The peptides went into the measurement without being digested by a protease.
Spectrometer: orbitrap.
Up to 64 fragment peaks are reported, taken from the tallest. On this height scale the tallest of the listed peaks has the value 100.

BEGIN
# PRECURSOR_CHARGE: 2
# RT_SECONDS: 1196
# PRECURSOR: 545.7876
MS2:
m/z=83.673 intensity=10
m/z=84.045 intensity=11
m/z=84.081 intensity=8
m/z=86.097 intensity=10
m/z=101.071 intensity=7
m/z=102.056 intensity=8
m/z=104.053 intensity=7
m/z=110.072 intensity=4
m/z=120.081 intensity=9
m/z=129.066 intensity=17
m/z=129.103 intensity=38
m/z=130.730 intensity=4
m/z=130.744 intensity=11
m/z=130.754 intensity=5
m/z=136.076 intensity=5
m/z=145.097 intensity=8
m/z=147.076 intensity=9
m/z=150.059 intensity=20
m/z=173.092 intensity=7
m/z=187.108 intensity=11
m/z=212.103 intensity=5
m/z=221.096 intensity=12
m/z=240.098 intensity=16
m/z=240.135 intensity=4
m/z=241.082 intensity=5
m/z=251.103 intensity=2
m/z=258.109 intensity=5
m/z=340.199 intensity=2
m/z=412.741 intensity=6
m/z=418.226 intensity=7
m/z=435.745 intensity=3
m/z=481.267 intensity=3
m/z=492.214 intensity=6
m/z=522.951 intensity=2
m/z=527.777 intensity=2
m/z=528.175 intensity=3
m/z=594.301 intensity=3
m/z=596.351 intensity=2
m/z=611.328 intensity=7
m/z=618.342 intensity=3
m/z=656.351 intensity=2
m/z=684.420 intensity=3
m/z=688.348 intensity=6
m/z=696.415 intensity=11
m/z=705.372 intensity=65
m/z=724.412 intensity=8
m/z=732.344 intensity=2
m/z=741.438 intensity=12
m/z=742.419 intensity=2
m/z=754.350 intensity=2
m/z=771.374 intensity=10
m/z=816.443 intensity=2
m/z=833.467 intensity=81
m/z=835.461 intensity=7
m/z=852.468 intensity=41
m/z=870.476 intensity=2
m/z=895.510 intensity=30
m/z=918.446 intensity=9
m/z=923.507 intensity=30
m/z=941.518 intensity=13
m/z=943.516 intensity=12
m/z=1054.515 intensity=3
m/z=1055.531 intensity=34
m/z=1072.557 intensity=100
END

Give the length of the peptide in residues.
Residue count: 9.

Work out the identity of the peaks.
- y1+ +M, 150.059
- y2+ +A, 221.096
- y5+ +RIQ, 618.342
- y6+ +S, 705.372
- y7+ +K, 833.467
- y8++ +Q, 481.267
- b2+ +EQ, 258.109
- b6+, 742.419
- b7+ +Q, 870.476
- b7++, 435.745
- b8+ +A, 941.518
- y6-NH3+, 688.348
- y7-NH3+, 816.443
- y8-H2O+, 943.516
- b2-H2O+, 240.098
- b2-NH3+, 241.082
- b5-H2O+, 611.328
- b6-H2O+, 724.412
- b7-H2O+, 852.468
- b8-H2O+, 923.507
- a1+, 102.056
- immonium E-H2O, 84.045
- immonium K-NH3, 84.081
- immonium L/I, 86.097
- immonium Q, 101.071
- immonium M, 104.053

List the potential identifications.
EQKSRIQAM - 99%

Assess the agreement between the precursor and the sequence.
The calculated m/z equals 545.7873; accordingly, the error equals +0.5 ppm.